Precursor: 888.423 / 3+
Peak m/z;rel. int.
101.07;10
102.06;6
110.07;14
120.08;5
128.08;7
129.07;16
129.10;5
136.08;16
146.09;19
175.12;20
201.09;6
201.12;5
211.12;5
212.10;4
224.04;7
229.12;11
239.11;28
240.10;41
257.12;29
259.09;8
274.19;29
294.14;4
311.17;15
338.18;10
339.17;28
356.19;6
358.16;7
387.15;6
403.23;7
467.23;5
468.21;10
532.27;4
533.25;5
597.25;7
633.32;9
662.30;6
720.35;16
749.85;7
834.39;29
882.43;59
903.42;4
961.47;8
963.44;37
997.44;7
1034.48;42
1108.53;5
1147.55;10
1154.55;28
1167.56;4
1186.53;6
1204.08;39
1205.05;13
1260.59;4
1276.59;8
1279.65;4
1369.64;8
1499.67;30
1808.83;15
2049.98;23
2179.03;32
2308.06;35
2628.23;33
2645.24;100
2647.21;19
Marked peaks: a1 101.07; immonium E 102.06; immonium F 120.08; y1 175.12; internal AE 201.09; internal VE-28 201.12; internal VE 229.12; b2-18 239.11; b2-17 240.10; b2 257.12; internal EE 259.09; y2 274.19; b3-18 338.18; b3-17 339.17; b3 356.19; internal VEE 358.16; internal EEQ 387.15; y3 403.23; b4-18 467.23; b4-17 468.21; y4 532.27; b5-17 597.25; y5 633.32; y6 720.35; b12-18(2+) 749.85; y7 834.39; p-18(3+) 882.43; y16(2+) 961.47; y8 963.44; y9 1034.48; b9-17 1108.53; y10 1147.55; y19(2+) 1154.55; b20-18(2+) 1186.53; y20(2+) 1204.08; y11 1276.59; b11-18 1369.64; b12-17 1499.67; y15 1808.83; y17 2049.98; y18 2179.03; y19 2308.06
Proposed sequence: QQVEEQINRFDELAENSTEEVR [secure, 99%]
PTMs: none | Chemical formula: C110H175N33O44

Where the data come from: This sample is of Bacillus subtilis subsp. subtilis str. 168 origin. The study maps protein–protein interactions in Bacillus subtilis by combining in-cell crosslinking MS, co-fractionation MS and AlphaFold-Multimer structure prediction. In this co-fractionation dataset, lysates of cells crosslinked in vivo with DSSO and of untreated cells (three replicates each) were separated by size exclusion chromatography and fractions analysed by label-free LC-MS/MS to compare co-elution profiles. Sample conditions: strain: 168. Digestion: trypsin. What were the spectra measured on? Q Exactive.